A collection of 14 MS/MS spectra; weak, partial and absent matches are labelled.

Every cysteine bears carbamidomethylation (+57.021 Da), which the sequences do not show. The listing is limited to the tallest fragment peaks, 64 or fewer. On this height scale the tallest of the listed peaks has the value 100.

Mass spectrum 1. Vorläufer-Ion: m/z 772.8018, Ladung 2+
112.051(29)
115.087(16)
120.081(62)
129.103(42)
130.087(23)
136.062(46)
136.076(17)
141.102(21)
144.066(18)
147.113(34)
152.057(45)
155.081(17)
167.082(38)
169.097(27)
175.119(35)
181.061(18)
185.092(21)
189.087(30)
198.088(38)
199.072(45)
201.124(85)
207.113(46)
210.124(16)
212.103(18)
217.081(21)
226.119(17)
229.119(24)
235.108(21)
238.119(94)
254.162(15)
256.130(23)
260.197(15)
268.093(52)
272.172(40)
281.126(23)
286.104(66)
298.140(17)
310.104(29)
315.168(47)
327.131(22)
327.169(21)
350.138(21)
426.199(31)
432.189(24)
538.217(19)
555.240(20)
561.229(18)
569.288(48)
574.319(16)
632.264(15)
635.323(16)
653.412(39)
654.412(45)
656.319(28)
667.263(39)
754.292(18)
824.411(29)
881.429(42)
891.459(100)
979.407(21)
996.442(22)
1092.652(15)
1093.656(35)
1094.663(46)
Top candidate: DTSFDGPASPRS(ph)PM
Confidence: possible
Other contenders: none
Neutral mass: 1543.589 Da
Peak annotations: {"120.081": "immonium F", "189.087": "a2", "199.072": "b2-H2O", "217.081": "b2", "226.119": "GPA internal", "238.119": "PAS-H2O internal", "256.130": "PAS internal", "286.104": "b3-H2O", "569.288": "y5-H3PO4", "656.319": "y6-H3PO4", "667.263": "y5", "754.292": "y6", "824.411": "y8-H3PO4", "881.429": "y9-H3PO4", "979.407": "y9", "996.442": "y10-H3PO4"}

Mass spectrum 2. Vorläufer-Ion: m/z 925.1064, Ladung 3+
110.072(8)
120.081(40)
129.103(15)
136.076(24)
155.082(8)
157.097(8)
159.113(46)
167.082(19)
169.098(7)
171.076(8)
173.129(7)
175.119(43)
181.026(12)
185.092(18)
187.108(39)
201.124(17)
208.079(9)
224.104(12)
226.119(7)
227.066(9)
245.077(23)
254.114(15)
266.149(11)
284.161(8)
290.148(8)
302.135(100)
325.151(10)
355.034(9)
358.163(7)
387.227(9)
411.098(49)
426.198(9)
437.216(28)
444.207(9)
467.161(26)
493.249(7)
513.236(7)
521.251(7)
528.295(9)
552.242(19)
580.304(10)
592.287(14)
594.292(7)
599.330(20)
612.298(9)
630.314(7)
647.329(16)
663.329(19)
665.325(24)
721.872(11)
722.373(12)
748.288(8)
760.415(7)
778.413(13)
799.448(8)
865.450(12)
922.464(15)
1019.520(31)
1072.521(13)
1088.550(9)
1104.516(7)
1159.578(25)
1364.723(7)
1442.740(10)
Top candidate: SVDLPSSATSVTSPSVAS(ph)PGSILDFDR at M+1
Confidence: confident
Other contenders: none
Theoretical neutral mass: 2771.2903 Da; Neutral mass: 2772.297 Da (M+1 peak)
Peak annotations: {"120.081": "immonium F", "155.082": "PG internal", "157.097": "PS-CO internal", "159.113": "a2", "167.082": "PS-H2O internal", "169.098": "b2-H2O", "173.129": "VT-CO internal", "175.119": "y1", "185.092": "PS internal", "187.108": "b2", "201.124": "VT internal", "266.149": "PSV-H2O internal", "284.161": "PSV internal", "290.148": "y2", "302.135": "b3", "437.216": "y3", "444.207": "PSSAT internal", "552.242": "y4", "665.325": "y5", "721.872": "y14-H3PO4²⁺", "722.373": "y14-H3PO4²⁺+i", "778.413": "y6", "865.450": "y7", "922.464": "y8", "1019.520": "y9", "1088.550": "y10-H3PO4", "1159.578": "y11-H3PO4", "1442.740": "y14-H3PO4"}

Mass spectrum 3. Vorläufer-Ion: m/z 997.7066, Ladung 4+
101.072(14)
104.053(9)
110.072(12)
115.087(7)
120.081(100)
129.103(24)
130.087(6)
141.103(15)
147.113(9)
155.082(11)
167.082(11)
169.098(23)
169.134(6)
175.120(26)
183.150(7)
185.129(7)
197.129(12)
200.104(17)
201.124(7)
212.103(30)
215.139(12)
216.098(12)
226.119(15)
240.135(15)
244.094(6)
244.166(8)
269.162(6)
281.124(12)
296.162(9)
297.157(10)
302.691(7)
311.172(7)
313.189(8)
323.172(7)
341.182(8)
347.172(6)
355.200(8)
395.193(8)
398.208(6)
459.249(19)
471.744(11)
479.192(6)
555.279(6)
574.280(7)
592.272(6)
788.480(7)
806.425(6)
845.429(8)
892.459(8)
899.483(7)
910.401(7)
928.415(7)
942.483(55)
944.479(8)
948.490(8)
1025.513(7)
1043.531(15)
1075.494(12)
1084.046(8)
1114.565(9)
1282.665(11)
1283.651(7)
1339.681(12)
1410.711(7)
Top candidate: TGLT(ph)PGGSGSMFPAPS(ph)PNSTLFAQLAGPAATPGTIDFHR at M+1
Confidence: possible
Other contenders: TGLT(ph)PGGSGSMFPAPSPNS(ph)TLFAQLAGPAATPGTIDFHR at M+1 - unlikely; TGLTPGGS(ph)GSMFPAPS(ph)PNSTLFAQLAGPAATPGTIDFHR at M+1 - unlikely; TGLTPGGSGS(ph)MFPAPS(ph)PNSTLFAQLAGPAATPGTIDFHR at M+1 - unlikely
Neutral mass: 3986.797 Da (M+1 peak)
Peak annotations for the leading candidate: {"101.072": "immonium Q", "104.053": "immonium M", "110.072": "immonium H", "120.081": "immonium F", "141.103": "PA-CO internal", "155.082": "PG internal", "169.098": "PA internal", "175.120": "y1", "185.129": "LA internal", "197.129": "TL-H2O internal", "200.104": "AQ internal", "212.103": "PN internal", "215.139": "TL internal", "226.119": "AGP internal", "240.135": "PAA internal", "244.166": "a3", "297.157": "AGPA internal", "313.189": "AQL internal", "341.182": "PAAT internal", "347.172": "FAQ internal", "355.200": "b4-H3PO4", "459.249": "y3", "471.744": "y8²⁺", "574.280": "y4", "845.429": "y7", "928.415": "b11-H3PO4", "942.483": "y8", "1025.513": "y9-H2O", "1043.531": "y9", "1075.494": "b12-H3PO4", "1114.565": "y10", "1282.665": "y12", "1339.681": "y13", "1410.711": "y14"}

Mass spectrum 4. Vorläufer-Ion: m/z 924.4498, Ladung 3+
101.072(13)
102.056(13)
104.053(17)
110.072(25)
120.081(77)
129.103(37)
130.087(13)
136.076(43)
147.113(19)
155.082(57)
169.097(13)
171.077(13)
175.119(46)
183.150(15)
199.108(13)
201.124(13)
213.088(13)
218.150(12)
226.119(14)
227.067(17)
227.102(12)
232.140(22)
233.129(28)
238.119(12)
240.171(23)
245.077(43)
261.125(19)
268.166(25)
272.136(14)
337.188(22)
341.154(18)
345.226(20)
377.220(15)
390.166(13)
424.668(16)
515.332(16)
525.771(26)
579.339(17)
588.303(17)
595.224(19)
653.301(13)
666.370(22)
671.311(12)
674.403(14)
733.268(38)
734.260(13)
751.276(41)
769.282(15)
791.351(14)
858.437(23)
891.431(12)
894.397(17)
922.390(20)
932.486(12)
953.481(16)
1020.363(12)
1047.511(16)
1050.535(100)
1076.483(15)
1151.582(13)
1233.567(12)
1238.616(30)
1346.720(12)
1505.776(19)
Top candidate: RDS(ph)GVSSPPISTPGISTPGTESPHGLR at M+2
Confidence: probable
Other contenders: RDSGVSS(ph)PPISTPGISTPGTESPHGLR at M+2 - unlikely
Theoretical neutral mass: 2768.3131 Da; Neutral mass: 2770.328 Da (M+2 peak)
Peak annotations for the leading candidate: {"102.056": "immonium E", "110.072": "immonium H", "175.119": "y1", "268.166": "PGI internal", "272.136": "b2", "341.154": "b3-H3PO4", "345.226": "y3", "424.668": "b8-H2O²⁺", "525.771": "y10²⁺", "579.339": "y5", "595.224": "b5", "666.370": "y6", "671.311": "b7-H3PO4", "751.276": "b7-H2O", "769.282": "b7", "953.481": "y9", "1050.535": "y10", "1076.483": "b10", "1151.582": "y11", "1238.616": "y12", "1505.776": "y15"}

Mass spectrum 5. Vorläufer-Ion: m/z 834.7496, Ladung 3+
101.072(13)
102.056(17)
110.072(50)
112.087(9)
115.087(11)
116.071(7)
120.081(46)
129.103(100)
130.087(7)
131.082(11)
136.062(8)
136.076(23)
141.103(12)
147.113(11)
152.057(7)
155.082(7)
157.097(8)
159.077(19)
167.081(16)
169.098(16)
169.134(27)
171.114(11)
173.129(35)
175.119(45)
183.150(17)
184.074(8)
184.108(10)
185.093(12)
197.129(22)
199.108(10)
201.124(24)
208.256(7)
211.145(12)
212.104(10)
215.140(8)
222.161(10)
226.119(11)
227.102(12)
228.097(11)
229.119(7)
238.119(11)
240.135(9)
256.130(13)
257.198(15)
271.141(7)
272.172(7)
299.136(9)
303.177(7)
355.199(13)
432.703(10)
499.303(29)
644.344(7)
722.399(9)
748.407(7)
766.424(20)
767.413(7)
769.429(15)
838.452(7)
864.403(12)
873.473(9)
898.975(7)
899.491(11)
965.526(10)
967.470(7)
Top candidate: KKPVPEKVEESEEQPTS(ph)PVQR at M+1
Confidence: possible
Other contenders: KKPVPEKVEESEEQPT(ph)SPVQR at M+1 - unlikely
Neutral mass: 2501.227 Da (M+1 peak)
Peak annotations for the leading candidate: {"101.072": "immonium Q", "102.056": "immonium E", "112.087": "immonium R-NH3", "129.103": "b2²⁺", "175.119": "y1", "257.198": "b2", "303.177": "y2", "355.199": "PEK internal", "432.703": "y7²⁺", "499.303": "y4", "766.424": "y7-H3PO4", "864.403": "y7"}

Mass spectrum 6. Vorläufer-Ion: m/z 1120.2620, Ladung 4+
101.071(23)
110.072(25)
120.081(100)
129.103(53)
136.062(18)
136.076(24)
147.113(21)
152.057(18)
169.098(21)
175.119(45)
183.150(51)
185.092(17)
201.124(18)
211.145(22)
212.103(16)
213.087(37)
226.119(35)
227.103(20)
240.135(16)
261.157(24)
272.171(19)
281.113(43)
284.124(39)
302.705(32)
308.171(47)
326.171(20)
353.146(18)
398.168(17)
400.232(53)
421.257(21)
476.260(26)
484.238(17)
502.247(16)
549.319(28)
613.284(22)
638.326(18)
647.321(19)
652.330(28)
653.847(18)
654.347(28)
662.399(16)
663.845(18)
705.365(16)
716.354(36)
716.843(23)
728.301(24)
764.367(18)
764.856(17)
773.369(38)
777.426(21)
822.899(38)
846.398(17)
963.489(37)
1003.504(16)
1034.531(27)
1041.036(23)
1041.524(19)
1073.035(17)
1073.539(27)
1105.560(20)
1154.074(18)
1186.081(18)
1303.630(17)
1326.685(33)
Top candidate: LGHLQLDADAAS(ph)EQNVLPDASLEDTTPST(ph)PQFSHLDQLNK at M+2
Confidence: likely
Other contenders: none
Neutral mass: 4477.019 Da (M+2 peak)
Peak annotations: {"101.071": "immonium Q", "110.072": "immonium H", "120.081": "immonium F", "129.103": "y1-H2O", "147.113": "y1", "261.157": "y2", "284.124": "PDA internal", "308.171": "b3", "326.171": "LPD internal", "421.257": "b4", "484.238": "PDASL internal", "549.319": "b5", "613.284": "PDASLE internal", "662.399": "b6", "663.845": "y11²⁺", "705.365": "y12-H3PO4²⁺", "716.354": "b14-H3PO4²⁺", "773.369": "b15-H3PO4²⁺", "777.426": "b7", "822.899": "b16-H3PO4²⁺", "846.398": "y14²⁺", "963.489": "b9", "1034.531": "b10", "1105.560": "b11", "1303.630": "b13-H3PO4", "1326.685": "y11"}

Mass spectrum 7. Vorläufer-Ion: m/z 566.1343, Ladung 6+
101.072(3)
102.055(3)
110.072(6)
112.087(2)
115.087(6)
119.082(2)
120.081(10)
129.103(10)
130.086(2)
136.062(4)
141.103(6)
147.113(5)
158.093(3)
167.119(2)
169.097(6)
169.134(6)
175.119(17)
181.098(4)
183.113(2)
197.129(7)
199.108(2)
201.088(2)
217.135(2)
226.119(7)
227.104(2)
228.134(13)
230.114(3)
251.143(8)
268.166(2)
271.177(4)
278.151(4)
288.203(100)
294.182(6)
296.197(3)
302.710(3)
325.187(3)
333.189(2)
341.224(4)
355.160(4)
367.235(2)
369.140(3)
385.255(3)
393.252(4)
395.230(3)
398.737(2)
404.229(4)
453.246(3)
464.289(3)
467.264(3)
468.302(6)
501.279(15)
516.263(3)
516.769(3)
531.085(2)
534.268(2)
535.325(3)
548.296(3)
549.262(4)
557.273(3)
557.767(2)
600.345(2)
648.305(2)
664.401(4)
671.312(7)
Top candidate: RPSSENPPS(ph)PTVPAPPVVAAPPTVPAPVVPASAR at M+2
Confidence: unlikely
Other contenders: RPSSENPPSPTVPAPPVVAAPPT(ph)VPAPVVPASAR at M+2 - unlikely; QPTLFATVPATQIAALKREISAAQAET(ph)ASAQK - unlikely; RPSSENPPSPT(ph)VPAPPVVAAPPTVPAPVVPASAR at M+2 - unlikely
Neutral mass: 3390.762 Da (M+2 peak)
Peak annotations for the leading candidate: {"102.055": "immonium E", "112.087": "immonium R-NH3", "158.093": "y1-NH3", "175.119": "y1", "251.143": "y5²⁺", "333.189": "y3", "398.737": "y8²⁺", "404.229": "y4", "501.279": "y5", "557.273": "b5", "600.345": "y6", "671.312": "b6"}

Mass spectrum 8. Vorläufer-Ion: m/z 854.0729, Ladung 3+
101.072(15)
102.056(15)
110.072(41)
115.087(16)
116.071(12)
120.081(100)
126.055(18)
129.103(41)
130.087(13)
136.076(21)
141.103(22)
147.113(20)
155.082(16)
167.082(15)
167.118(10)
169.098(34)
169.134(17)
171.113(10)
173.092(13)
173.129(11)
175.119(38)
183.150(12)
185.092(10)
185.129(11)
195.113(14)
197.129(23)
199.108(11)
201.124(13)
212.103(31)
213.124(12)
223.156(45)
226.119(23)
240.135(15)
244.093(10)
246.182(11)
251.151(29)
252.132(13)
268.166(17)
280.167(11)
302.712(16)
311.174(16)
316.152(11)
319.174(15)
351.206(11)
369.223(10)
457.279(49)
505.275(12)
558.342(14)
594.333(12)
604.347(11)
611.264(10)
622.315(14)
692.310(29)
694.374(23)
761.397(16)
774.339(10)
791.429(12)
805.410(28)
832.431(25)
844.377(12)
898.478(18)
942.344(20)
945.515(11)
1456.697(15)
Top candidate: ARTTSLS(ph)T(ph)PPPPNQFSLFPNVK at M+1
Confidence: unlikely
Other contenders: ARTTS(ph)LST(ph)PPPPNQFSLFPNVK at M+1 - unlikely; ARTT(ph)SLST(ph)PPPPNQFSLFPNVK at M+1 - unlikely; ARTT(ph)S(ph)LSTPPPPNQFSLFPNVK at M+1 - unlikely
Neutral mass: 2559.197 Da (M+1 peak)
Peak annotations for the leading candidate: {"101.072": "immonium Q", "120.081": "immonium F", "129.103": "y1-H2O", "130.087": "y1-NH3", "147.113": "y1", "246.182": "y2", "457.279": "y4", "604.347": "y5", "694.374": "y12²⁺", "791.429": "y14²⁺"}

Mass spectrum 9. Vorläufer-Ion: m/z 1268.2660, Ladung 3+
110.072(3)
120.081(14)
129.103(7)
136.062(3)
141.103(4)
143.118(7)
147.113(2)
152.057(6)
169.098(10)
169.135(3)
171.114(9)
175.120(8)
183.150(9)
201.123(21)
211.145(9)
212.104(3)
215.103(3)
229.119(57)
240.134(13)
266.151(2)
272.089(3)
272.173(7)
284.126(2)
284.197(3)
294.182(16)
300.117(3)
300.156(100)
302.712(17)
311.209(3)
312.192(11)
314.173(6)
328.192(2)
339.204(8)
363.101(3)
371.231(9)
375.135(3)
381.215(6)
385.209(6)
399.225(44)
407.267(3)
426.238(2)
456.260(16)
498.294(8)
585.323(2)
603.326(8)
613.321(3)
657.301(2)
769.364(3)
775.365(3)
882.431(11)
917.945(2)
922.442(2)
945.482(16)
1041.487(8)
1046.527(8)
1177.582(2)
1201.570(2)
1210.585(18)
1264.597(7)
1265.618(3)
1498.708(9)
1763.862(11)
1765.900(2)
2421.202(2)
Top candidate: DLAVVDCSPLTLPAAVSCAPVS(ph)PHSMTPSSAFPSPR at M+1
Confidence: confident
Other contenders: none
Theoretical neutral mass: 3800.7613 Da; Neutral mass: 3801.776 Da (M+1 peak)
Peak annotations: {"110.072": "immonium H", "120.081": "immonium F", "141.103": "PA-CO internal", "143.118": "AV-CO internal", "169.098": "PA internal", "171.114": "AV internal", "175.120": "y1", "183.150": "PL-CO internal", "201.123": "a2", "211.145": "PL internal", "215.103": "VD internal", "229.119": "b2", "240.134": "PAA internal", "272.173": "y2", "284.197": "LAV internal", "294.182": "PLT-H2O internal", "300.156": "b3", "312.192": "PLT internal", "314.173": "VVD internal", "339.204": "PAAV internal", "363.101": "DCS internal", "371.231": "a4", "375.135": "VDC internal", "381.215": "b4-H2O", "385.209": "AVVD internal", "399.225": "b4", "426.238": "PAAVS internal", "456.260": "y4", "498.294": "b5", "585.323": "a6", "603.326": "y5", "613.321": "b6", "882.431": "y17-H3PO4²⁺", "917.945": "y18-H3PO4²⁺", "945.482": "y9", "1041.487": "y20-H3PO4²⁺", "1046.527": "y10", "1177.582": "y11", "1210.585": "y24-H3PO4²⁺", "1264.597": "y12", "1498.708": "y14", "1763.862": "y17-H3PO4"}

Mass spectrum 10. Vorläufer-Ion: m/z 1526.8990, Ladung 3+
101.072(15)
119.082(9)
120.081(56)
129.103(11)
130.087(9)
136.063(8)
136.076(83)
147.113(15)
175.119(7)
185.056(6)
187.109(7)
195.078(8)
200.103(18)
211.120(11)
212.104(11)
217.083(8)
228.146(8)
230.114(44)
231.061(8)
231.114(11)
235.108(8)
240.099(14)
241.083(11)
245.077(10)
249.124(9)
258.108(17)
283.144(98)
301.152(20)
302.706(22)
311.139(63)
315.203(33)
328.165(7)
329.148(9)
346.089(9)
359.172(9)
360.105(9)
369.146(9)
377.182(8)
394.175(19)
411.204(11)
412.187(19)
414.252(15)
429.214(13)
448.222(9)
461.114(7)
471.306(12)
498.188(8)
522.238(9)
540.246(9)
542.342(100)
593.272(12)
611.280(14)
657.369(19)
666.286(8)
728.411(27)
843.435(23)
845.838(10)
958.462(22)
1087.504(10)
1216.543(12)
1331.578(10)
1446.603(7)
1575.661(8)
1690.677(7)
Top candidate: YFTQAQEQELAS(ph)DDDFEDDDDDDVDEDDEEDDADARPAK at M+2
Confidence: likely
Other contenders: YFTQAQEQ(deam)ELAS(ph)DDDFEDDDDDDVDEDDEEDDADARPAK at M+1 - unlikely; YFTQAQ(deam)EQELAS(ph)DDDFEDDDDDDVDEDDEEDDADARPAK at M+1 - unlikely
Neutral mass: 4577.675 Da (M+2 peak)
Peak annotations for the leading candidate: {"101.072": "immonium Q", "120.081": "immonium F", "129.103": "y1-H2O", "130.087": "y1-NH3", "136.076": "immonium Y", "147.113": "y1", "200.103": "QA internal", "212.104": "TQ-H2O internal", "217.083": "ED-CO internal", "228.146": "AR internal", "230.114": "TQ internal", "231.061": "DD internal", "231.114": "FT-H2O internal", "240.099": "QE-H2O internal", "245.077": "ED internal", "249.124": "FT internal", "258.108": "QE internal", "283.144": "a2", "301.152": "TQA internal", "311.139": "b2", "315.203": "y3", "328.165": "QAQ internal", "329.148": "AQE internal", "346.089": "DDD internal", "359.172": "FTQ-H2O internal", "360.105": "EDD internal", "377.182": "FTQ internal", "394.175": "b3-H2O", "412.187": "b3", "448.222": "FTQA internal", "461.114": "DDDD internal", "471.306": "y4", "522.238": "b4-H2O", "540.246": "b4", "542.342": "y5", "593.272": "b5-H2O", "611.280": "b5", "657.369": "y6", "666.286": "y12²⁺", "728.411": "y7", "843.435": "y8", "845.838": "y15²⁺", "958.462": "y9", "1087.504": "y10", "1216.543": "y11", "1331.578": "y12", "1446.603": "y13", "1575.661": "y14", "1690.677": "y15"}

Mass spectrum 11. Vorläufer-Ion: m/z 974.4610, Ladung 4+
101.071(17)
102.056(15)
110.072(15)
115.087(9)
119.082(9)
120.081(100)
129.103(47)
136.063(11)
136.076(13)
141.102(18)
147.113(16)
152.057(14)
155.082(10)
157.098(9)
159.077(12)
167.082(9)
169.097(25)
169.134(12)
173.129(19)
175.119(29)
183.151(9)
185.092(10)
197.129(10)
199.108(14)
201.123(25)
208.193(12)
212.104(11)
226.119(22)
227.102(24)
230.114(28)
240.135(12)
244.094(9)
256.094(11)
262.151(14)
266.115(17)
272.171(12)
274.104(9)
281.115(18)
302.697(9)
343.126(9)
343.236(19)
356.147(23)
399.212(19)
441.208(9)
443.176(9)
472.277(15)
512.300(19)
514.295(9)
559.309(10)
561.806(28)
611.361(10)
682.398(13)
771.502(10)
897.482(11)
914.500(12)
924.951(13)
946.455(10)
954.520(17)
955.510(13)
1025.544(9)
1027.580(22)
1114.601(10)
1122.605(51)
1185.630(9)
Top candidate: ASDAS(ph)PEM(ox)EQVKGN(deam)ELAIVPEESSIASPSSVDAKPVK at M+1
Confidence: unlikely
Other contenders: ASDAS(ph)PEM(ox)EQ(deam)VKGNELAIVPEESSIASPSSVDAKPVK at M+1 - unlikely; ASDAS(ph)PEM(ox)EQVKGNELAIVPEESSIASPSSVDAKPVK at M+2 - unlikely
Neutral mass: 3893.815 Da (M+1 peak)
Peak annotations for the leading candidate: {"101.071": "immonium Q", "102.056": "immonium E", "129.103": "y1-H2O", "147.113": "y1", "159.077": "b2", "256.094": "b3-H2O", "274.104": "b3", "343.236": "y3", "514.295": "y10²⁺", "1027.580": "y10", "1114.601": "y11"}

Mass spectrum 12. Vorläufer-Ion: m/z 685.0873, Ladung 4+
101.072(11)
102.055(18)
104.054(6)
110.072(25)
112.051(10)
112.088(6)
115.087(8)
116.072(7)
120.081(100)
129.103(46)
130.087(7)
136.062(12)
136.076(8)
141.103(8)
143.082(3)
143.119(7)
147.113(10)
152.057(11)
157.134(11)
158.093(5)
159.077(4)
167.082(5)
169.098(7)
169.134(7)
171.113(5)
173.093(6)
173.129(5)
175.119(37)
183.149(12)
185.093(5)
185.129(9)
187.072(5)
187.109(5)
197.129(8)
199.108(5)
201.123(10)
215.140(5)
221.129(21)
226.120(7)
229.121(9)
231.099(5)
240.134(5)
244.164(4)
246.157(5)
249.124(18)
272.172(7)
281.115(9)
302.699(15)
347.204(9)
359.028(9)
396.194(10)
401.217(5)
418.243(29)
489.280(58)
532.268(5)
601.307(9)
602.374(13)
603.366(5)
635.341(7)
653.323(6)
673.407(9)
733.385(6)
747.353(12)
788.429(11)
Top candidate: TFFMKS(ph)QTHLTTTTELDALAATAR at M+2
Confidence: unlikely
Other contenders: TFFMKSQTHLT(ph)TTTELDALAATAR at M+2 - unlikely; TFFMKSQT(ph)HLTTTTELDALAATAR at M+2 - unlikely; TFFMKSQTHLTT(ph)TTELDALAATAR at M+2 - unlikely
Neutral mass: 2736.320 Da (M+2 peak)
Peak annotations for the leading candidate: {"101.072": "immonium Q", "102.055": "immonium E", "104.054": "immonium M", "110.072": "immonium H", "112.088": "immonium R-NH3", "115.087": "AA-CO internal", "120.081": "immonium F", "143.082": "AA internal", "157.134": "AL-CO internal", "158.093": "y1-NH3", "159.077": "DA-CO internal", "173.093": "AT internal", "175.119": "y1", "185.129": "AL internal", "187.072": "DA internal", "197.129": "LT-H2O internal", "201.123": "LD-CO internal", "215.140": "LT internal", "221.129": "a2", "229.121": "LD internal", "231.099": "TE internal", "246.157": "y2", "249.124": "b2", "347.204": "y3", "396.194": "b3", "401.217": "y4-NH3", "418.243": "y4", "489.280": "y5", "673.407": "y7", "788.429": "y8"}

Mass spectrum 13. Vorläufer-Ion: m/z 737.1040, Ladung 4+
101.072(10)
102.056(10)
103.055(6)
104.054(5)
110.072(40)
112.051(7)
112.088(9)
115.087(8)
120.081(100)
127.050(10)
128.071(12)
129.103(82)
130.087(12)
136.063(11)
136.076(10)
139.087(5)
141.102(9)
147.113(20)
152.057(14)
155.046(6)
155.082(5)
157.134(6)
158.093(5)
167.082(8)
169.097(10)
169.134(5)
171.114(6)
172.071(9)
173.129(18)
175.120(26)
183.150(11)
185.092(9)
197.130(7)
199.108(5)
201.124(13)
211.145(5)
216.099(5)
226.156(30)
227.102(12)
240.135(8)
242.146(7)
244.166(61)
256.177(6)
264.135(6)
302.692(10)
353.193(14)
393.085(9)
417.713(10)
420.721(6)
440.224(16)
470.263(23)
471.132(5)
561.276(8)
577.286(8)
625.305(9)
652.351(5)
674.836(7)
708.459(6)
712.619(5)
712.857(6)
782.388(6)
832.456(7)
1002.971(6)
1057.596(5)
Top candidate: RVS(ph)DHKEESAQVSQKPKPS(ph)PVPEPK at M+1
Confidence: probable
Other contenders: RVS(ph)DHKEESAQVS(ph)QKPKPSPVPEPK at M+1 - unlikely
Theoretical neutral mass: 2943.3893 Da; Neutral mass: 2944.387 Da (M+1 peak)
Peak annotations for the leading candidate: {"101.072": "immonium Q", "102.056": "immonium E", "110.072": "immonium H", "112.088": "immonium R-NH3", "120.081": "b2-NH3²⁺", "129.103": "y1-H2O", "130.087": "y1-NH3", "147.113": "y1", "169.134": "PV-CO internal", "197.130": "PV internal", "199.108": "PE-CO internal", "216.099": "SQ internal", "226.156": "y2-H2O", "227.102": "PE internal", "244.166": "y2", "256.177": "b2", "353.193": "b6-H3PO4²⁺", "417.713": "b7-H3PO4²⁺", "440.224": "b4-H3PO4", "470.263": "y4", "561.276": "b10-H3PO4²⁺", "577.286": "b5-H3PO4", "625.305": "b11-H3PO4²⁺", "674.836": "b12-H3PO4²⁺", "782.388": "b14-H3PO4²⁺", "832.456": "y8-H3PO4", "1057.596": "y10-H3PO4"}

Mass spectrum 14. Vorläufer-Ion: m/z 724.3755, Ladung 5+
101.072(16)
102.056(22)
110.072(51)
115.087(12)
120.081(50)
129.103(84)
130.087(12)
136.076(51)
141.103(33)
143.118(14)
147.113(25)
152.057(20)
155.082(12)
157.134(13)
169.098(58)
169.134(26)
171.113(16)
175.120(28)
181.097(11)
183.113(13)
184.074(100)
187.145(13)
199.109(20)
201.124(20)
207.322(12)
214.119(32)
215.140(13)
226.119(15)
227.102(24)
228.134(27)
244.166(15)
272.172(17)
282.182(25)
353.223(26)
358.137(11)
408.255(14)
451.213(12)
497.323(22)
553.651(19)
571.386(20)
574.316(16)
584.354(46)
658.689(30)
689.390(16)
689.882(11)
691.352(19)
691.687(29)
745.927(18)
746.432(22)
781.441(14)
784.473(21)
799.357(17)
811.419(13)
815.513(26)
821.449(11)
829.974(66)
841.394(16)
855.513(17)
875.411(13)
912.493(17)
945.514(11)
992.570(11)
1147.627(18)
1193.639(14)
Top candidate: INGDAPSRPQT(ph)PAETLASAPALALNSHASLPSRPK at M+2
Confidence: likely
Other contenders: INGDAPS(ph)RPQTPAETLASAPALALNSHASLPSRPK at M+2 - unlikely; INGDAPSRPQTPAETLAS(ph)APALALNSHASLPSRPK at M+2 - unlikely
Neutral mass: 3616.841 Da (M+2 peak)
Peak annotations for the leading candidate: {"101.072": "immonium Q", "102.056": "immonium E", "110.072": "immonium H", "129.103": "y1-H2O", "130.087": "y1-NH3", "147.113": "y1", "228.134": "b2", "244.166": "y2", "282.182": "PAL internal", "358.137": "NGDA internal", "553.651": "y16³⁺", "584.354": "y5", "689.390": "y13²⁺", "745.927": "y14²⁺", "746.432": "y14²⁺+i", "781.441": "y15²⁺", "784.473": "y7", "799.357": "b15-H2O²⁺", "811.419": "b8", "821.449": "y16-NH3²⁺", "829.974": "y16²⁺", "855.513": "y8", "992.570": "y9", "1193.639": "y11"}

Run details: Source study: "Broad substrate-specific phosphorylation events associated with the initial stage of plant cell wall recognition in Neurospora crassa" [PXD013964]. The origin of the sample is Neurospora crassa. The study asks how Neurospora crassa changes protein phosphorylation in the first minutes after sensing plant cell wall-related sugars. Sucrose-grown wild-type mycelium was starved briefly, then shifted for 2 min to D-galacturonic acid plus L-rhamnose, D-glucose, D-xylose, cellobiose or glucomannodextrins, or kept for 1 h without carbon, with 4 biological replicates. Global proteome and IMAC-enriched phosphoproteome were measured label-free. Digest: trypsin. Tandem mass spectra were obtained on Q Exactive.